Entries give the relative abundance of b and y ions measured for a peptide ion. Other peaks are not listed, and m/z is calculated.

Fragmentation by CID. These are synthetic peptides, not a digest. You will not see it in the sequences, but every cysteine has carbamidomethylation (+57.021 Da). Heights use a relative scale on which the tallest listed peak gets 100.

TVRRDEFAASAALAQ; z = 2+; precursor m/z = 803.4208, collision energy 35
1459.765 / 3 <b14>,
1249.617 / 4 <y12>,
1133.570 / 1 <b10>,
1093.516 / 2 <y11>,
1046.538 / 3 <b9>,
978.489 / 6 <y10>,
975.501 / 5 <b8>,
904.464 / 4 <b7>,
849.446 / 4 <y9>,
757.395 / 10 <b6>,
752.897 / 5 <y14^2+>,
730.386 / 100 <b14^2+>,
703.363 / 8 <y13^2+>,
702.378 / 4 <y8>,
694.868 / 35 <b13^2+>,
638.326 / 37 <b12^2+>,
631.341 / 7 <y7>,
628.353 / 16 <b5>,
625.312 / 2 <y12^2+>,
602.807 / 11 <b11^2+>,
567.289 / 9 <b10^2+>,
560.304 / 5 <y6>,
523.773 / 4 <b9^2+>,
513.326 / 6 <b4>,
488.254 / 4 <b8^2+>,
473.272 / 2 <y5>,
452.735 / 3 <b7^2+>,
402.235 / 3 <y4>,
357.224 / 4 <b3>,
331.198 / 2 <y3>

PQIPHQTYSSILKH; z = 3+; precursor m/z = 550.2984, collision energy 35
1365.716 / 6 <b12>,
1252.632 / 6 <b11>,
1139.548 / 2 <b10>,
1076.573 / 2 <y9>,
965.484 / 2 <b8>,
948.515 / 10 <y8>,
847.467 / 13 <y7>,
802.421 / 5 <b7>,
776.418 / 12 <y13^2+>,
747.409 / 45 <b13^2+>,
712.388 / 55 <y12^2+>,
701.373 / 7 <b6>,
684.404 / 22 <y6>,
683.362 / 32 <b12^2+>,
655.846 / 100 <y11^2+>,
626.820 / 4 <b11^2+>,
607.320 / 12 <y10^2+>,
597.372 / 7 <y5>,
573.314 / 18 <b5>,
570.278 / 6 <b10^2+>,
538.790 / 84 <y9^2+>,
526.762 / 14 <b9^2+>,
510.340 / 8 <y4>,
483.246 / 15 <b8^2+>,
474.761 / 14 <y8^2+>,
436.255 / 2 <b4>,
424.237 / 2 <y7^2+>,
401.714 / 21 <b7^2+>,
397.256 / 6 <y3>,
351.190 / 27 <b6^2+>,
342.706 / 4 <y6^2+>,
339.203 / 25 <b3>,
287.161 / 4 <b5^2+>,
284.172 / 2 <y2>,
226.119 / 35 <b2>,
199.132 / 2 <y3^2+>,
156.077 / 8 <y1>

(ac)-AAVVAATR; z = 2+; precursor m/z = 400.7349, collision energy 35
687.415 / 2 <y7>,
626.351 / 42 <b7>,
616.378 / 6 <y6>,
525.303 / 17 <b6>,
517.309 / 78 <y5>,
454.266 / 32 <b5>,
418.241 / 55 <y4>,
383.229 / 100 <b4>,
347.204 / 23 <y3>,
344.211 / 11 <y7^2+>,
308.692 / 6 <y6^2+>,
284.160 / 38 <b3>,
276.167 / 11 <y2>,
259.158 / 2 <y5^2+>,
185.092 / 6 <b2>,
175.119 / 42 <y1>

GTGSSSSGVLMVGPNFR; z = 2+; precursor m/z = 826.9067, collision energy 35
1478.694 / 2 <b16>,
1350.683 / 2 <y13>,
1263.651 / 5 <y12>,
1176.619 / 7 <y11>,
1120.530 / 8 <b13>,
1089.587 / 11 <y10>,
1063.509 / 27 <b12>,
1032.566 / 4 <y9>,
964.440 / 8 <b11>,
933.497 / 32 <y8>,
820.413 / 21 <y7>,
798.396 / 4 <y16^2+>,
747.872 / 2 <y15^2+>,
720.316 / 4 <b9>,
689.373 / 32 <y6>,
590.305 / 100 <y5>,
533.283 / 21 <y4>

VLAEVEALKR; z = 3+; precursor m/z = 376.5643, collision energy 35
514.809 / 71 <y9^2+>,
458.267 / 100 <y8^2+>,
422.748 / 6 <y7^2+>,
358.227 / 21 <y6^2+>,
284.197 / 2 <b3>,
244.171 / 2 <y4^2+>,
213.160 / 38 <b2>

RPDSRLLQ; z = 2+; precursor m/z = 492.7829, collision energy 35
828.457 / 22 <y7>,
731.405 / 24 <y6>,
616.378 / 100 <y5>,
612.321 / 1 <b5>,
529.346 / 1 <y4>,
456.220 / 1 <b4>,
419.748 / 45 <b7^2+>,
414.732 / 7 <y7^2+>,
369.188 / 66 <b3>,
363.206 / 9 <b6^2+>,
306.664 / 9 <b5^2+>,
260.160 / 3 <y2>,
254.161 / 27 <b2>,
147.076 / 3 <y1>

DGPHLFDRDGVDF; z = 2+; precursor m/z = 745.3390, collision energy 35
1220.569 / 6 <y10>,
1209.565 / 4 <b11>,
1110.496 / 2 <b10>,
1083.510 / 21 <y9>,
1053.475 / 5 <b9>,
970.427 / 46 <y8>,
938.448 / 5 <b8>,
823.358 / 12 <y7>,
782.347 / 9 <b7>,
708.331 / 19 <y6>,
687.826 / 100 <y12^2+>,
667.320 / 11 <b6>,
662.799 / 65 <b12^2+>,
659.315 / 12 <y11^2+>,
610.788 / 39 <y10^2+>,
605.286 / 41 <b11^2+>,
555.752 / 16 <b10^2+>,
552.230 / 4 <y5>,
527.241 / 10 <b9^2+>,
520.251 / 15 <b5>,
485.717 / 2 <y8^2+>,
469.728 / 2 <b8^2+>,
437.203 / 1 <y4>,
407.167 / 7 <b4>,
380.182 / 1 <y3>,
281.113 / 3 <y2>

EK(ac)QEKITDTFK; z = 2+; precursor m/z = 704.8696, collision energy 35
1262.626 / 18 <b10>,
1115.558 / 11 <b9>,
1109.584 / 45 <y9>,
1014.510 / 95 <b8>,
981.525 / 46 <y8>,
899.483 / 11 <b7>,
852.483 / 50 <y7>,
798.436 / 24 <b6>,
724.388 / 47 <y6>,
685.352 / 3 <b5>,
640.348 / 64 <y10^2+>,
631.817 / 4 <b10^2+>,
611.304 / 62 <y5>,
558.283 / 5 <b9^2+>,
557.257 / 9 <b4>,
555.295 / 7 <y9^2+>,
510.256 / 22 <y4>,
507.759 / 2 <b8^2+>,
428.214 / 9 <b3>,
426.745 / 1 <y7^2+>,
395.229 / 100 <y3>,
300.155 / 14 <b2>,
294.181 / 16 <y2>

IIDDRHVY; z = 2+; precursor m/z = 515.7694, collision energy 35
917.448 / 3 <y7>,
849.458 / 13 <b7>,
804.363 / 57 <y6>,
750.389 / 50 <b6>,
689.337 / 12 <y5>,
613.330 / 4 <b5>,
574.310 / 12 <y4>,
459.227 / 18 <y7^2+>,
457.229 / 6 <b4>,
425.233 / 100 <b7^2+>,
418.208 / 1 <y3>,
402.685 / 15 <y6^2+>,
375.698 / 24 <b6^2+>,
345.172 / 6 <y5^2+>,
342.202 / 6 <b3>,
281.150 / 31 <y2>,
227.175 / 10 <b2>,
182.081 / 10 <y1>

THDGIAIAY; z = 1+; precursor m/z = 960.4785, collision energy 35
859.431 / 2 <y8>,
779.405 / 100 <b8>,
722.372 / 2 <y7>,
708.367 / 99 <b7>,
607.345 / 3 <y6>,
595.283 / 32 <b6>,
550.324 / 1 <y5>,
524.246 / 15 <b5>,
411.162 / 2 <b4>,
354.141 / 2 <b3>

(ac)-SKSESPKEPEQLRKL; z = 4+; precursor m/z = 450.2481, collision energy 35
915.442 / 2 <b8>,
883.536 / 2 <y7>,
786.483 / 4 <y6>,
770.920 / 7 <y13^2+>,
769.894 / 2 <b13^2+>,
727.404 / 2 <y12^2+>,
662.883 / 17 <y11^2+>,
658.304 / 11 <b6>,
657.441 / 11 <y5>,
635.302 / 4 <b11^2+>,
619.367 / 18 <y10^2+>,
570.840 / 25 <y9^2+>,
561.251 / 7 <b5>,
556.981 / 69 <y14^3+>,
529.382 / 18 <y4>,
514.282 / 47 <y13^3+>,
506.793 / 19 <y8^2+>,
485.272 / 2 <y12^3+>,
474.219 / 11 <b4>,
458.225 / 10 <b8^2+>,
442.272 / 100 <y7^2+>,
416.298 / 9 <y3>,
413.247 / 11 <y10^3+>,
393.703 / 4 <b7^2+>,
381.184 / 2 <b10^3+>,
380.896 / 1 <y9^3+>,
345.177 / 3 <b3>,
338.198 / 1 <y8^3+>,
329.224 / 26 <y5^2+>,
295.184 / 1 <y7^3+>,
281.129 / 1 <b5^2+>,
265.195 / 3 <y4^2+>,
260.197 / 1 <y2>,
258.145 / 3 <b2>,
132.102 / 1 <y1>,
129.576 / 5 <b2^2+>

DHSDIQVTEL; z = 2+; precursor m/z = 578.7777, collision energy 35
1025.453 / 26 <b9>,
896.411 / 38 <b8>,
795.363 / 84 <b7>,
696.295 / 24 <b6>,
589.319 / 9 <y5>,
568.236 / 14 <b5>,
513.230 / 100 <b9^2+>,
461.261 / 17 <y4>,
455.152 / 3 <b4>,
448.709 / 21 <b8^2+>,
398.185 / 10 <b7^2+>,
362.192 / 41 <y3>,
261.145 / 14 <y2>